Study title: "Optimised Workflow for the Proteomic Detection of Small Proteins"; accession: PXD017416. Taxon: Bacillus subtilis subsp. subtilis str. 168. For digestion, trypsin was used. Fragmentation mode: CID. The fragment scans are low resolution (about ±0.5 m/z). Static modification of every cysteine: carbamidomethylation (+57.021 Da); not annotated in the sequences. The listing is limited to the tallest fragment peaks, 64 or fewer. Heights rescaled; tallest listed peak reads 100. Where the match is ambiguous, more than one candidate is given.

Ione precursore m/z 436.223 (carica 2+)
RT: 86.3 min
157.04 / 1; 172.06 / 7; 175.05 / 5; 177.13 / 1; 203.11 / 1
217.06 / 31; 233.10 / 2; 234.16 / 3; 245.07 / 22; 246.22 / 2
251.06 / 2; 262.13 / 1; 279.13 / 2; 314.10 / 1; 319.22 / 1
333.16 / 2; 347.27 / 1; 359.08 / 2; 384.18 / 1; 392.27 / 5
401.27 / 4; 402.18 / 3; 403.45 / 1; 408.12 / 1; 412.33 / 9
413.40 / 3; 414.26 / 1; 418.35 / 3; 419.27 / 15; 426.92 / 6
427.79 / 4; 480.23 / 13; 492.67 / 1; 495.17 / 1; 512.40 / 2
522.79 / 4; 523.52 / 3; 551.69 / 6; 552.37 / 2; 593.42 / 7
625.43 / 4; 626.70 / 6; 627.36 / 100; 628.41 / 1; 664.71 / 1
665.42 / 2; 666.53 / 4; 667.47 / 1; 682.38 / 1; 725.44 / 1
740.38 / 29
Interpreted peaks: y3 +GEK (333.16) | y4 +F (480.23) | y5 +F (627.36) | y6 +L (740.38) | b2 +ML (245.07) | b3 +F (392.27) | a2 (217.06) | y5 iso1 (628.41)
Potential peptides:
1) MLFFGEK (confidence 98%)
Formula: C42H62N8O10S; Calculated monoisotopic mass: 870.4310 Da; Intensity explained: 61%; Backbone bonds with an ion: 4 of 6; Peptide ends: one end was not made by the enzyme; Residues whose order the peaks leave open: G5-K7